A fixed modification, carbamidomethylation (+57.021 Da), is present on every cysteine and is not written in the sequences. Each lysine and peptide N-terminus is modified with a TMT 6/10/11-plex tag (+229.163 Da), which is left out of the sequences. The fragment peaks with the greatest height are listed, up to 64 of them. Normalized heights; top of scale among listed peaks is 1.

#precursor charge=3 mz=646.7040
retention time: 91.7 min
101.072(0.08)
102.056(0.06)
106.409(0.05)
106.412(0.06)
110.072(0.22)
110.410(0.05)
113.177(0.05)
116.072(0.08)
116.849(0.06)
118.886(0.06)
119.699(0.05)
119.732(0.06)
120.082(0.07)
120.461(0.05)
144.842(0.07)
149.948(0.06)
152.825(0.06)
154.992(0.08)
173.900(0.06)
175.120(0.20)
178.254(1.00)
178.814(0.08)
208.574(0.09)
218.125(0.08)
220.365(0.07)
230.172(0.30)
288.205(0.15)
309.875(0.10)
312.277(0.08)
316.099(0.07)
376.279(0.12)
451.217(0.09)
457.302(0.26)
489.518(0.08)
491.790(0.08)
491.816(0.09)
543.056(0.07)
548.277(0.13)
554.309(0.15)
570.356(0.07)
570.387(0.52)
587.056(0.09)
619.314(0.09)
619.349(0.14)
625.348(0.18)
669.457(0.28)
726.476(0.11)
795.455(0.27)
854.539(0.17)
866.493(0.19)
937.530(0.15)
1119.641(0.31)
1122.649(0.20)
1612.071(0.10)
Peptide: LNLVGQM(ox)AAGIAHEIR
How sure: confident
Modifications: oxidation on M7
Formula: C81[13C]4H145N24[15N]O24S
Calculated monoisotopic mass: 1937.0720 Da
Precursor error: +9.4 ppm
Matched intensity: 44%
Bond coverage: 12 of 15
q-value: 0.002
Measured neutral mass: 1937.090 Da
Stretches of unproven order: L1-N2, G10-I11, H13-E14
Assigned peaks: 175.120 -> y1 | 288.205 -> y2 | 554.309 -> y4 | 625.348 -> y5 | 795.455 -> y7 | 866.493 -> y8 | 937.530 -> y9 | 457.302 -> b2 | 570.387 -> b3 | 669.457 -> b4 | 726.476 -> b5 | 854.539 -> b6 | 101.072 -> Q immonium | 102.056 -> E immonium | 110.072 -> H immonium | 230.172 -> whole tag

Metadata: Species: Desulfitobacterium hafniense DCB-2. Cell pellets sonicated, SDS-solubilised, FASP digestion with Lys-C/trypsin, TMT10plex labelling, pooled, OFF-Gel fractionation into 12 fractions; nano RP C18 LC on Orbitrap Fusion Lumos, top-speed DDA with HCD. Protease used: trypsin. These are HCD spectra acquired on Orbitrap Fusion Lumos.